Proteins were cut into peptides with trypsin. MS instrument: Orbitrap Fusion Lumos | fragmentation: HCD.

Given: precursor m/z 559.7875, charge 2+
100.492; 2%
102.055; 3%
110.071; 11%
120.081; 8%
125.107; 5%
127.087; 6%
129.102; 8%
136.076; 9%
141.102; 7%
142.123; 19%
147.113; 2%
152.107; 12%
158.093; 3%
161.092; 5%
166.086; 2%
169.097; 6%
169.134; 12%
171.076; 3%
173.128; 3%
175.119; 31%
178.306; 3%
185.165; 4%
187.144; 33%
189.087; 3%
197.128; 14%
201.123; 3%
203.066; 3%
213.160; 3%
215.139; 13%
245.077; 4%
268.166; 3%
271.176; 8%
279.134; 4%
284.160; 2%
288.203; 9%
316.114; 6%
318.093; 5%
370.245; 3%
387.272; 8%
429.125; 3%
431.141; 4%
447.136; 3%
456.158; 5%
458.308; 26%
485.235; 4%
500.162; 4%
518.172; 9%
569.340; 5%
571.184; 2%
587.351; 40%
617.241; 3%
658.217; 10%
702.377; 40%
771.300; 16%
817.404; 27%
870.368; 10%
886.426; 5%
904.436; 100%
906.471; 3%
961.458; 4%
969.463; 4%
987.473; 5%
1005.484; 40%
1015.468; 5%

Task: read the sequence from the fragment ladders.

Taking the precursor at m/z 559.7875 with its charge of 2+, we get a neutral mass of 1117.560 Da.

y series | from C-terminus | start H2O + H+ (19.018):
y1 175.119: +156.101 = R
y2 288.203: +113.084 = L/I
y3 387.272: +99.069 = V
y4 458.308: +71.036 = A
y5 587.351: +129.043 = E
y6 702.377: +115.026 = D
y7 817.404: +115.027 = D
y8 904.436: +87.032 = S
y9 1005.484: +101.048 = T
Beyond the last y ion, up to the whole peptide (MH+): 113.08 = L/I

The matched sequence, LTSDDEAVLR, has a theoretical mass of 1117.562 Da. The steps do not tell L from I, so the letters chosen there are not shown by the ladders.

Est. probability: 99%
Peak identities: [(175.119, "y1"), (288.203, "y2"), (387.272, "y3"), (458.308, "y4"), (587.351, "y5"), (702.377, "y6"), (817.404, "y7"), (904.436, "y8"), (1005.484, "y9"), (215.139, "b2"), (158.093, "y1-NH3"), (271.176, "y2-NH3"), (370.245, "y3-NH3"), (569.340, "y5-H2O"), (886.426, "y8-H2O"), (987.473, "y9-H2O"), (197.128, "b2-H2O"), (284.160, "b3-H2O"), (187.144, "a2"), (161.092, "int(TS-CO)"), (171.076, "int(TS-H2O)"), (185.165, "int(VL-CO)"), (189.087, "int(TS)"), (203.066, "int(SD)"), (213.160, "int(VL)"), (245.077, "int(DE)"), (316.114, "int(DEA)"), (318.093, "int(SDD)"), (431.141, "int(DDEA)"), (447.136, "int(SDDE)"), (102.055, "Imm-E")]